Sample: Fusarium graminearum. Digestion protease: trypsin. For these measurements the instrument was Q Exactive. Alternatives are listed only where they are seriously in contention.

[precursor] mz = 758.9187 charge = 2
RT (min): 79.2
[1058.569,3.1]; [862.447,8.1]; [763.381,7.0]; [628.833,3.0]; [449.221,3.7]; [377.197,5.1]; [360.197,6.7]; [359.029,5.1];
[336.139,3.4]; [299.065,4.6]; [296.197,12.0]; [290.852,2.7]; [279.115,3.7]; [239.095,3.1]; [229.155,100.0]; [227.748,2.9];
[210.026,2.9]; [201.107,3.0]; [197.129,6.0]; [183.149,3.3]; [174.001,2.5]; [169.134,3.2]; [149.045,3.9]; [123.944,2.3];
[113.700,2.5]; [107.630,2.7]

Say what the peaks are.
169.134 internal VP-CO
197.129 internal VP
229.155 y2
279.115 b2
296.197 internal VVP
336.139 b3
360.197 y3
449.221 b4
763.381 b7
862.447 b8
1058.569 b10

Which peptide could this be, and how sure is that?
MFGLSQVVPVVMPL
How sure: secure, 99%
Not ruled out: none